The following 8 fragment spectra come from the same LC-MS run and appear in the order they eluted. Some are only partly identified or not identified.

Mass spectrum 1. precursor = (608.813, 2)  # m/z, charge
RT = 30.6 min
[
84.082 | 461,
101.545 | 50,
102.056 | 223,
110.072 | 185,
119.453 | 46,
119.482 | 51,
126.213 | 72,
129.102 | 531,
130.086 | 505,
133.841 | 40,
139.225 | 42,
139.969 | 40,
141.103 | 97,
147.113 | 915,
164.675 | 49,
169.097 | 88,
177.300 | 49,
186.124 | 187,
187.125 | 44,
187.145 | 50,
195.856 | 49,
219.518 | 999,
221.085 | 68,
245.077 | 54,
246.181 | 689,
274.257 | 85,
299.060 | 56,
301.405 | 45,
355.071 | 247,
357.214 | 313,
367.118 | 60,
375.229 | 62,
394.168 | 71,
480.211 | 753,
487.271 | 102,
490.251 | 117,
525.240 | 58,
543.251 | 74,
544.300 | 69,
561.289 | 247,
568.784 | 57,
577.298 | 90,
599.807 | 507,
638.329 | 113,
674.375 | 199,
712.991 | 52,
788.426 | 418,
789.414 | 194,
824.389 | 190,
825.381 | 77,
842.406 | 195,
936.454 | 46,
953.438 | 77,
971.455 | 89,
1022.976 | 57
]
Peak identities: no ion series assigned
Best match: unidentified
Precursor neutral mass: 1215.611 Da

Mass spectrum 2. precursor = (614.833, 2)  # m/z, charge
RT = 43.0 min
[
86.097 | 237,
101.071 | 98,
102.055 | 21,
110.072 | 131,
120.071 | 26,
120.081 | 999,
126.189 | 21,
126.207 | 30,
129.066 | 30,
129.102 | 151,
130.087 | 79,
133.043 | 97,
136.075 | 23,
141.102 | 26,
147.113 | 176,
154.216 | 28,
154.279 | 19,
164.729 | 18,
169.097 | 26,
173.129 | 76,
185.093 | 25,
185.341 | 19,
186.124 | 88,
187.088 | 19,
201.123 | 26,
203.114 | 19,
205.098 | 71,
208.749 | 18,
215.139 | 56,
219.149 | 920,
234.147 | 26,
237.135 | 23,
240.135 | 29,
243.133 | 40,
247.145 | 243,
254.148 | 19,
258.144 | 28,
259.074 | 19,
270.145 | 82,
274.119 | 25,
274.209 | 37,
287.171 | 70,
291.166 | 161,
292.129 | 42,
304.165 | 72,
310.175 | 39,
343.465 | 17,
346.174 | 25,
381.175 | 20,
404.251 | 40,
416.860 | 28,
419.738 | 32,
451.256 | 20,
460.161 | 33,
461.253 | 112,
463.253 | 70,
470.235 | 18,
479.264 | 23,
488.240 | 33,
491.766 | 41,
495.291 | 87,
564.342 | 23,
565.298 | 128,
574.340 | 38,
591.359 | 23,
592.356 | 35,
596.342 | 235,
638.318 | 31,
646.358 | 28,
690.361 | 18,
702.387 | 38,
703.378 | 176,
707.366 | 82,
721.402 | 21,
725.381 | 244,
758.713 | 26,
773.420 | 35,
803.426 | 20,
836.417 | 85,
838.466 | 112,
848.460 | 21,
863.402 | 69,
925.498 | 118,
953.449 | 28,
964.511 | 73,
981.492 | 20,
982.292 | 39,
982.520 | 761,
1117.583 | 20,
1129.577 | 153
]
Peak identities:
y1+ +K: 147.113
y2+ +Y: 310.175
y3+ +K(cam): 495.291
y4+ +T: 596.342
y5+ +E: 725.381
y6+ +L: 838.466
y6++: 419.738
y7+ +S: 925.498
y7++: 463.253
y8+ +G: 982.520
y8++: 491.766
y9+ +F: 1129.577
y9++: 565.298
b2+ +VF: 247.145
b3+ +G: 304.165
y1-H2O+: 129.102
y1-NH3+: 130.087
y5-H2O+: 707.366
y8-H2O+: 964.511
a2+: 219.149
SL-CO internal: 173.129
SL internal: 201.123
FG internal: 205.098
LE-CO internal: 215.139
GSL-H2O internal: 240.135
LE internal: 243.133
GSL internal: 258.144
FGS-H2O internal: 274.119
TK(cam) internal: 287.171
FGS internal: 292.129
imm(L/I): 86.097
imm(E): 102.055
imm(F): 120.081
imm(Y): 136.075
Best match: VFGSLETK(cam)YK
Chance of being right: 90%
Modifications: carbamidomethylation on K8 | Calculated mass: 1227.6499 Da | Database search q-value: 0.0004 | From protein: Voltage-dependent anion-selective channel (porin, Q94920) | Protein's organism: Drosophila melanogaster | Precursor neutral mass: 1227.651 Da

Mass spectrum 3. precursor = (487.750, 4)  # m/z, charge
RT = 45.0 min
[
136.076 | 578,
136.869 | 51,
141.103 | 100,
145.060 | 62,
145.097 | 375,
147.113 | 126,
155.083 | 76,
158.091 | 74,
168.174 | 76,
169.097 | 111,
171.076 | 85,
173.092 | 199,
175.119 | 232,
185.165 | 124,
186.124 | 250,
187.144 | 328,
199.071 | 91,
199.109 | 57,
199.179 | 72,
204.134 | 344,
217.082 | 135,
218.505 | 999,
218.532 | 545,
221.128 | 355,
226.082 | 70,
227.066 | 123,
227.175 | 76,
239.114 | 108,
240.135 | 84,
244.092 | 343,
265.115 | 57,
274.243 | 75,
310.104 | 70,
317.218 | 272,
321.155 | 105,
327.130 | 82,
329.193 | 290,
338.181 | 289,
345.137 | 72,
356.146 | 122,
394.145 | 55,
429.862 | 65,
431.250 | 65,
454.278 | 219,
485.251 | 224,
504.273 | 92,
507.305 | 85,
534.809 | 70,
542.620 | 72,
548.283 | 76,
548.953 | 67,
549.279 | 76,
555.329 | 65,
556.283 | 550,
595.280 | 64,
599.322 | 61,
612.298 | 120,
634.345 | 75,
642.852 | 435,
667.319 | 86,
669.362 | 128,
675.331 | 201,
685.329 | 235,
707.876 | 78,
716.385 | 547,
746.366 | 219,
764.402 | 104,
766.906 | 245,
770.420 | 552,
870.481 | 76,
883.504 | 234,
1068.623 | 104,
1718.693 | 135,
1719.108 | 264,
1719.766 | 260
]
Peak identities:
y1+ +K: 147.113
y2+ +G: 204.134
y3+ +L: 317.218
y4+ +H: 454.278
y5+ +T: 555.329
y6+ +N: 669.362
y7+ +T: 770.420
y8+ +L: 883.504
y9+ +K(cam): 1068.623
y9++: 534.809
y10++ +E: 599.322
y11++ +S: 642.852
y12++ +F: 716.385
y13++ +T: 766.906
b2+ +AT: 173.092
y2-H2O+: 186.124
y11-NH3++: 634.345
y12-NH3++: 707.876
b2-H2O+: 155.083
a2+: 145.097
TDQ-H2O internal: 327.130
TDQ internal: 345.137
Best match: ATDQTFSEK(cam)LTNTHLGK
Chance of being right: 90%
Modifications: carbamidomethylation on K9 | Calculated mass: 1946.9698 Da | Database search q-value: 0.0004 | Precursor neutral mass: 1946.971 Da

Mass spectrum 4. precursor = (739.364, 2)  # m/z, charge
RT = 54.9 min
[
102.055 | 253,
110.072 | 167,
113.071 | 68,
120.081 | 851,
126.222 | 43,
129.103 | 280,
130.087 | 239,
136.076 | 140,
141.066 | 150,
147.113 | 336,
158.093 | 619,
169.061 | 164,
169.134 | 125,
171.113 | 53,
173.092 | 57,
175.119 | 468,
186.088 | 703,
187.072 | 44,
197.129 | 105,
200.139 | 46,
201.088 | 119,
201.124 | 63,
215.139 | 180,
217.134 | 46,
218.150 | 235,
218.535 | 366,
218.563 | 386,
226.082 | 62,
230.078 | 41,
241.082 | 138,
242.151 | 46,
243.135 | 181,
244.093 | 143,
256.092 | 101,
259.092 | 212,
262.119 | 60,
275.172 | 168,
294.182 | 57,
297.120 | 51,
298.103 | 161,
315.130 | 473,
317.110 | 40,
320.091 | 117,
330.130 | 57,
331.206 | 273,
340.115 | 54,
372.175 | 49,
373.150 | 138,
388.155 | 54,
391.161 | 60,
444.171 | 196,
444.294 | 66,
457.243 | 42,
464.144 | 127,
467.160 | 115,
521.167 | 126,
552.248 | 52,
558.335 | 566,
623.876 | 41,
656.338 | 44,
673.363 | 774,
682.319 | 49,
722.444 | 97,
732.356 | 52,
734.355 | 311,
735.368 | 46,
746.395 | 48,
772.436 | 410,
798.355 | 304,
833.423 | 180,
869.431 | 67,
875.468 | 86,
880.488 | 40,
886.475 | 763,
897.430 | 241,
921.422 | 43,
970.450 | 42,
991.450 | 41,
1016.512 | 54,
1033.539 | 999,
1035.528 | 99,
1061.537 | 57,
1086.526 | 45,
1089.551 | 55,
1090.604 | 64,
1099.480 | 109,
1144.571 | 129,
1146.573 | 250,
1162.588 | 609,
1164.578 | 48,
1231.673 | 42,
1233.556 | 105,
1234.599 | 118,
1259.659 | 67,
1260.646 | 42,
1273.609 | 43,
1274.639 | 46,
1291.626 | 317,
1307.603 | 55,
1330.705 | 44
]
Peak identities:
y1+ +R: 175.119
y3+ +GV: 331.206
y4+ +I: 444.294
y5+ +N: 558.335
y6+ +D: 673.363
y7+ +V: 772.436
y8+ +N: 886.475
y9+ +F: 1033.539
y10+ +E: 1162.588
y11+ +E: 1291.626
b2+ +NA: 186.088
b3+ +E: 315.130
b4+ +E: 444.171
y6-NH3+: 656.338
y9-NH3+: 1016.512
y10-H2O+: 1144.571
y11-H2O+: 1273.609
b2-NH3+: 169.061
b3-H2O+: 297.120
b3-NH3+: 298.103
a2+: 158.093
IG internal: 171.113
AE-CO internal: 173.092
AE internal: 201.088
DN internal: 230.078
EE-H2O internal: 241.082
EE internal: 259.092
FN internal: 262.119
AEE internal: 330.130
EFN-H2O internal: 373.150
EFN internal: 391.161
imm(E): 102.055
imm(F): 120.081
Best match: NAEEFNVDNIGVR as its M+1 isotope
Chance of being right: 99%
Modifications: none | Calculated mass: 1475.7005 Da | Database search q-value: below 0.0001 | From protein: Fasciclin-1 (Fas1, P10674) | Protein's organism: Drosophila melanogaster | Precursor neutral mass: 1476.713 Da (M+1 peak)

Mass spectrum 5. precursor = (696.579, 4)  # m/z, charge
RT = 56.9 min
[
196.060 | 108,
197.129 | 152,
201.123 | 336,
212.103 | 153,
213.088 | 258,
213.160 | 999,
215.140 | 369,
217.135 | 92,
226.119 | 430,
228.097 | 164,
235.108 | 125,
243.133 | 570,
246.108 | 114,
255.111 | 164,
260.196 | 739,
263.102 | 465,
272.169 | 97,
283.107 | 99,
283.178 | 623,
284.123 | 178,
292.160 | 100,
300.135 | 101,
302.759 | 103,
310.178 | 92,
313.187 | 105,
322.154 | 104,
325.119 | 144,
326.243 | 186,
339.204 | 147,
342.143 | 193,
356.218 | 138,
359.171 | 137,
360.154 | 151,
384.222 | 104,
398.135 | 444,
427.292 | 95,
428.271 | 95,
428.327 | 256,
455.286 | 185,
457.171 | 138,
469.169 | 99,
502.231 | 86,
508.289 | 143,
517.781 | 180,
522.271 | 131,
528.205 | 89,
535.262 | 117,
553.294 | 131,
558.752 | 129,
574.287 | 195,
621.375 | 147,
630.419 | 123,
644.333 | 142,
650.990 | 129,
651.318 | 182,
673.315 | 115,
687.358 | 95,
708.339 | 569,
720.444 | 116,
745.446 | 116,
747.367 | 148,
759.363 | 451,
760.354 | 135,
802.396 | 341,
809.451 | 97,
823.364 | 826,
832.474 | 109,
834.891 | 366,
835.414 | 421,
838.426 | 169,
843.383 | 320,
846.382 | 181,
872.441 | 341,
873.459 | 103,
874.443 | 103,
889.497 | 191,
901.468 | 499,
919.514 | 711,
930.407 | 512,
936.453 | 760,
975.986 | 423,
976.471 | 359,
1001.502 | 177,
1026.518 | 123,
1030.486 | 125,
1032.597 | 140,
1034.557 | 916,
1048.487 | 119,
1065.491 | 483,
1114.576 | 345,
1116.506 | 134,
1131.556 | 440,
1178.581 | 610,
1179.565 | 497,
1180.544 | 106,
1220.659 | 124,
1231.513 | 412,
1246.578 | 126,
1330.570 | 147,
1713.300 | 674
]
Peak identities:
y2+ +LK: 260.196
y4+ +C(cam)D: 535.262
y7+ +GNH: 843.383
y8+ +S: 930.407
y9+ +W: 1116.506
y9++: 558.752
y10+ +D: 1231.513
y11+ +V: 1330.570
y14++ +PQI: 834.891
y17++ +PGK: 975.986
y17+++: 650.990
y18++ +T: 1026.518
b2+ +NP: 212.103
b3+ +F: 359.171
b3-NH3+: 342.143
b4-NH3+: 457.171
b5-NH3+: 528.205
Best match: NPFDAADTPGKPQIVDWSGNHC(cam)DLK as its M+1 isotope
Chance of being right: 95%
Modifications: carbamidomethylation on C22 | Calculated mass: 2781.2817 Da | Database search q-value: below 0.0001 | From protein: Bent, isoform F (bt, D1YSG0) | Protein's organism: Drosophila melanogaster | Precursor neutral mass: 2782.287 Da (M+1 peak)

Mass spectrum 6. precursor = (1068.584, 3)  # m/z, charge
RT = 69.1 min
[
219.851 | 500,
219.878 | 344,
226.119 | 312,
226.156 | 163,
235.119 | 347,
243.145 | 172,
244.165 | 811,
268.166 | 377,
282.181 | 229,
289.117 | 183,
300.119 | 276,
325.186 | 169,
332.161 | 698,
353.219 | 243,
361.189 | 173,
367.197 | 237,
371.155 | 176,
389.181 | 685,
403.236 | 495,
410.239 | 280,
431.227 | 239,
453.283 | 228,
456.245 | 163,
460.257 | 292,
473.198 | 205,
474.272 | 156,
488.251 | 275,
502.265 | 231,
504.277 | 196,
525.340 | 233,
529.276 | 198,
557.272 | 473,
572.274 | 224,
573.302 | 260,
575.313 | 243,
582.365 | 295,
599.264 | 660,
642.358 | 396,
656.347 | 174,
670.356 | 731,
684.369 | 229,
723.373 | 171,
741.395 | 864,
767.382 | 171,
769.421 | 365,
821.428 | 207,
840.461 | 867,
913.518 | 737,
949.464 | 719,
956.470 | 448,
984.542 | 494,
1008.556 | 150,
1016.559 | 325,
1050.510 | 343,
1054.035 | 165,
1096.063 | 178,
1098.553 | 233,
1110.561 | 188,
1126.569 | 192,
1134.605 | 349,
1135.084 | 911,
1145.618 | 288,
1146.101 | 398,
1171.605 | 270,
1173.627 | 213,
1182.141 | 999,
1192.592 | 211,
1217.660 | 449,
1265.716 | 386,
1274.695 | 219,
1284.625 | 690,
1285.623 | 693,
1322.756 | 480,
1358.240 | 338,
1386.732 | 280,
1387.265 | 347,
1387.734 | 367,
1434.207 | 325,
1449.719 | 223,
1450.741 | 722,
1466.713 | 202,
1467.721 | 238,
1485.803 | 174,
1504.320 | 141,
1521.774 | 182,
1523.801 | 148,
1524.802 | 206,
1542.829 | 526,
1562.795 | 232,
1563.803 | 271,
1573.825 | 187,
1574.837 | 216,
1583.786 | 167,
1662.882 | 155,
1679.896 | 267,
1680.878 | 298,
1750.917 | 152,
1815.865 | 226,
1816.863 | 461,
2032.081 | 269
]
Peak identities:
y2+ +PK: 244.165
y5+ +PAL: 525.340
y6+ +G: 582.365
y9+ +PAY: 913.518
y10+ +A: 984.542
y13+ +PAL: 1265.716
y14+ +G: 1322.756
y15+ +Y: 1485.803
y16+ +G: 1542.829
y17+ +H: 1679.896
y18+ +A: 1750.917
y21+ +PAL: 2032.081
y21++: 1016.559
y24++ +PAY: 1182.141
y25++ +A: 1217.660
y28++ +PAL: 1358.240
y29++ +G: 1386.732
b3+ +VPA: 268.166
b4+ +Y: 431.227
b5+ +G: 488.251
b7+ +PA: 656.347
b8+ +L: 769.421
b9+ +A: 840.461
b11+ +PA: 1008.556
b12+ +Y: 1171.605
b16+: 1523.801
b24++: 1145.618
y2-H2O+: 226.156
y17-NH3+: 1662.882
y24-NH3++: 1173.627
a4+: 403.236
a5+: 460.257
GPA internal: 226.119
PAL internal: 282.181
PAY internal: 332.161
PALA internal: 353.219
PAYG internal: 389.181
PAYGPA internal: 557.272
b16+ 13C: 1524.802
Best match: VPAYGPALAPAYPALAHGYGPALAPAYGPALPK as its M+1 isotope
Chance of being right: 90%
Modifications: none | Calculated mass: 3201.7015 Da | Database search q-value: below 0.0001 | From protein: Cuticular protein 64Aa (Cpr64Aa, Q9VZG2) | Protein's organism: Drosophila melanogaster | Precursor neutral mass: 3202.730 Da (M+1 peak)

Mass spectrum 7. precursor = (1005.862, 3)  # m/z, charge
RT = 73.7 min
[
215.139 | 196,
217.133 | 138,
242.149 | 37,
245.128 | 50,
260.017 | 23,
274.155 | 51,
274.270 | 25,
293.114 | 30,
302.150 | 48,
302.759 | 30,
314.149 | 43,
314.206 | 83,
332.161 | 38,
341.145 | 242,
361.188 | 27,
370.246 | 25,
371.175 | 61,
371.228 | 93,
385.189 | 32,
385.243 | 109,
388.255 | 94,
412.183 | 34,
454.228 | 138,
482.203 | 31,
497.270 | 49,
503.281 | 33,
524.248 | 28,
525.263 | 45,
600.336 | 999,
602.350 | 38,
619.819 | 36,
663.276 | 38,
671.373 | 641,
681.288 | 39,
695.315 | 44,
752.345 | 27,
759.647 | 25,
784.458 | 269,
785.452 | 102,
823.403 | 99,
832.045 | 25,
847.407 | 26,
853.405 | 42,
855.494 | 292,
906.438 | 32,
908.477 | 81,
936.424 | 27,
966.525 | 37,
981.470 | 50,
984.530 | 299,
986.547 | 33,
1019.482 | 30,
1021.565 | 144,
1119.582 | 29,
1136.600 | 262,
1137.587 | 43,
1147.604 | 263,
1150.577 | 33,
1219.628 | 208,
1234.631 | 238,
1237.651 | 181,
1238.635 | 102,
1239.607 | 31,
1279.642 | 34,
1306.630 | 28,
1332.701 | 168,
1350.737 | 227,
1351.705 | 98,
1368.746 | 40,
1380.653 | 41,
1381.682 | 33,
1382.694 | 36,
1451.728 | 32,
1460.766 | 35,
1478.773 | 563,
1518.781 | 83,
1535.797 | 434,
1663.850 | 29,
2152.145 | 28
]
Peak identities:
y3+ +QIK: 388.255
y4+ +D: 503.281
y5+ +P: 600.336
y6+ +A: 671.373
y7+ +L: 784.458
y8+ +A: 855.494
y9+ +E: 984.530
y10+ +Y: 1147.604
y11+ +S: 1234.631
y12+ +F: 1381.682
y15+ +QGP: 1663.850
b2+ +TL: 215.139
b3+ +V: 314.206
b4+ +A: 385.243
b9+: 908.477
b10+ +L: 1021.565
b11+ +D: 1136.600
b12+ +T: 1237.651
b13+ +L: 1350.737
b14+ +Q: 1478.773
b15+ +G: 1535.797
y3-H2O+: 370.246
y3-NH3+: 371.228
y9-H2O+: 966.525
y15-H2O++: 823.403
y24-NH3++: 1306.630
b12-H2O+: 1219.628
b13-H2O+: 1332.701
b14-H2O+: 1460.766
b15-NH3+: 1518.781
PF-CO internal: 217.133
LQ internal: 242.149
PF internal: 245.128
YE internal: 293.114
GPF internal: 302.150
PFS-H2O internal: 314.149
PFS internal: 332.161
PDQ internal: 341.145
APDQ internal: 412.183
PDQI internal: 454.228
y12+ 13C: 1382.694
Best match: TLVAIGTHDLDTLQGPFSYEALAPDQIK as its M+2 isotope
Chance of being right: 99%
Modifications: none | Calculated mass: 3012.5444 Da | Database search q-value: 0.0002 | From protein: Phenylalanine--tRNA ligase beta subunit (beta-PheRS, Q9VCA5) | Protein's organism: Drosophila melanogaster | Precursor neutral mass: 3014.564 Da (M+2 peak)

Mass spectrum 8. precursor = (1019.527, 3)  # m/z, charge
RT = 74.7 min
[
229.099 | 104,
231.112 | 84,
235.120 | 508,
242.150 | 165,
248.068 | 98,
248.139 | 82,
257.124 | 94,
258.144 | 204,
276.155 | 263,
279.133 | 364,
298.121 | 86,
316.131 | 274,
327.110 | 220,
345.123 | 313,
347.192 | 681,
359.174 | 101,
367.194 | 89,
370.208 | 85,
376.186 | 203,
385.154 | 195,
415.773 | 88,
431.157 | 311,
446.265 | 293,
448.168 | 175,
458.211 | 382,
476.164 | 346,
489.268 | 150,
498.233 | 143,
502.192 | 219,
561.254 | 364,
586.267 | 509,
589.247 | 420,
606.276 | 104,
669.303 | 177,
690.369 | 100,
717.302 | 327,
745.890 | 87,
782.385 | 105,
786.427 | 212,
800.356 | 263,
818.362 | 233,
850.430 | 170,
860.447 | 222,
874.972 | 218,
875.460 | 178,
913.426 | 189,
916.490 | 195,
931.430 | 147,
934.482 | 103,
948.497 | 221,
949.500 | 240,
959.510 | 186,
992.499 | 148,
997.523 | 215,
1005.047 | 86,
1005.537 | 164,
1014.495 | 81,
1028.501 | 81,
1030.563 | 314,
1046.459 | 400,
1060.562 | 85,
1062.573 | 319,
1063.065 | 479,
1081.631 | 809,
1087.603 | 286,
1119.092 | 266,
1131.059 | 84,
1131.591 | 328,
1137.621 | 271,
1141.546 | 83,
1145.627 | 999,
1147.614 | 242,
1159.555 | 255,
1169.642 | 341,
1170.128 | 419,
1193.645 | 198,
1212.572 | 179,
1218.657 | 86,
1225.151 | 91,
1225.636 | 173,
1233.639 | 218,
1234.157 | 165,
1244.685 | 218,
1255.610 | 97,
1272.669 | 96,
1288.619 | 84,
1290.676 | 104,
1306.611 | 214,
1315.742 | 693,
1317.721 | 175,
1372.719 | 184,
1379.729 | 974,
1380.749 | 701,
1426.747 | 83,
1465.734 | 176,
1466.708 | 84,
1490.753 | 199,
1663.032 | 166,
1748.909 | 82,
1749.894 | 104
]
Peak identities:
y2+ +EK: 276.155
y3+ +A: 347.192
y4+ +V: 446.265
y8+: 850.430
y9+ +V: 949.500
y11+ +PV: 1145.627
y13+ +PH: 1379.729
y13++: 690.369
y16+ +LQQ: 1748.909
y16++: 874.972
y17++ +F: 948.497
y18++ +L: 1005.047
y19++ +D: 1062.573
y20++ +I: 1119.092
y21++ +T: 1169.642
y22++ +Q: 1233.639
b2+ +MP: 229.099
b3+ +S: 316.131
b4+ +C(cam): 476.164
b5+ +L: 589.247
b6+ +Q: 717.302
b7+ +T: 818.362
b8+ +I: 931.430
b9+ +D: 1046.459
b10+ +L: 1159.555
b11+ +F: 1306.611
b22++: 1255.610
y2-H2O+: 258.144
y10-H2O+: 1030.563
y13-CH4SO+: 1315.742
y14-NH3+: 1490.753
y14-NH3++: 745.890
y21-CH4SO++: 1137.621
y22-NH3++: 1225.151
b3-H2O+: 298.121
b8-H2O+: 913.426
b10-H2O+: 1141.546
b11-H2O+: 1288.619
a4+: 448.168
a5+: 561.254
precursor-CH4SO+++: 997.523
PH internal: 235.120
LQ internal: 242.150
SC(cam) internal: 248.068
QQ internal: 257.124
PSC(cam)-H2O internal: 327.110
PSC(cam) internal: 345.123
LQQ internal: 370.208
DLF internal: 376.186
IDLF internal: 489.268
PSC(cam)LQ internal: 586.267
Best match: MPSC(cam)LQTIDLFLQQPHPVVASM(ox)VVAEK as its M+2 isotope
Chance of being right: 98%
Modifications: carbamidomethylation on C4 and oxidation on M22 | Calculated mass: 3053.5388 Da | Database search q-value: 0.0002 | From protein: Fatty acid synthase (FASN1, B7Z001) | Protein's organism: Drosophila melanogaster | Precursor neutral mass: 3055.559 Da (M+2 peak)

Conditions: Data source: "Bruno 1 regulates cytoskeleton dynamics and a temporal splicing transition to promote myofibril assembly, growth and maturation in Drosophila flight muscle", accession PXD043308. This sample is of Drosophila melanogaster origin. The study examines how the CELF family RNA-binding protein Bruno 1 (Bru1) controls myofibril assembly, growth and maturation and a developmental splicing transition in Drosophila indirect flight muscle. Whole-proteome label-free mass spectrometry compared control (w1118) and bru1 mutant (bru1M2) flight muscle at 72 h after puparium formation and in 1-day adults, with 4 biological replicates per genotype, alongside mRNA-Seq. Recorded for this sample: material: flight muscle. Proteolysis: trypsin. Acquisition details: instrument Q Exactive HF, fragmentation HCD.